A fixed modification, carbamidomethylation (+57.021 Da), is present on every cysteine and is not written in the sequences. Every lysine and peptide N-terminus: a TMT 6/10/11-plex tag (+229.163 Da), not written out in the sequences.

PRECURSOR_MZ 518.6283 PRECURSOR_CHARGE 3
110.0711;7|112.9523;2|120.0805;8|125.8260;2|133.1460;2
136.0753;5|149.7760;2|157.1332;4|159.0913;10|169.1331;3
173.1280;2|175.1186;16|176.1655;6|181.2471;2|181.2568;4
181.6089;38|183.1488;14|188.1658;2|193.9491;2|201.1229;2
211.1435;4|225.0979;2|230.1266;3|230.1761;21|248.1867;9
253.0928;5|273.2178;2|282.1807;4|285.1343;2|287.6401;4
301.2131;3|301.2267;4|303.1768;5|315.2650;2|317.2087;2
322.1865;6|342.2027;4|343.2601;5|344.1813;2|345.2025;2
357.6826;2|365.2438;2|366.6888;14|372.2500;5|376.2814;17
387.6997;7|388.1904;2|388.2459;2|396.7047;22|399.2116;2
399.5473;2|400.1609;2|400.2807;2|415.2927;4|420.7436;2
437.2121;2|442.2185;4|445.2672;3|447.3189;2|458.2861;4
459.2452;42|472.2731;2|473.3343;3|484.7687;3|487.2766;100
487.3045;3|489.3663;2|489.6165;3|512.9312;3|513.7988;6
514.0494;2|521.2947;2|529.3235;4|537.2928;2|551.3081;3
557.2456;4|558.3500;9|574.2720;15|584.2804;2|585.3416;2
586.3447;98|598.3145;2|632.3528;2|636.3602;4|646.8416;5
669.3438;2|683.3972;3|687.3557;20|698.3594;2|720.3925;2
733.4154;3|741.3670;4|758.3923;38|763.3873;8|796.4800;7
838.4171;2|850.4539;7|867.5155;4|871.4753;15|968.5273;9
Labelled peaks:
487.28: b3
586.34: b4
459.25: y3
758.39: y6
687.36: y5
175.12: y1
574.27: y4
871.48: y7
183.15: PL-CO internal
968.53: y8
120.08: imm. F
110.07: imm. H
796.48: b6
322.19: y2
253.09: DH internal
282.18: PLA internal
442.22: y3-NH3
287.64: y4²⁺
557.25: y4-NH3
211.14: PL internal
741.37: y6-NH3
867.52: b7
484.77: y8²⁺
683.40: b5
230.13: y3²⁺
225.10: DH-CO internal
285.13: HF internal
669.34: y5-H2O
344.18: y5²⁺
437.21: AIDH internal
400.16: DHF internal
Best match: AADVPLAIDHFR
Estimated confidence: 99%
Runners-up: none in contention
Elemental formula: C68[13C]4H113N18[15N]O19
Calculated monoisotopic mass: 1552.8565 Da
Error: +4.2 ppm
Matched intensity: 58%
Bond coverage: 9 of 11
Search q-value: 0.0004
Organism: Escherichia coli
Stretches of unproven order: A1-D3

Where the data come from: Species of origin: Escherichia coli. Proteolytic enzyme: trypsin. Acquisition: HCD on Orbitrap Fusion.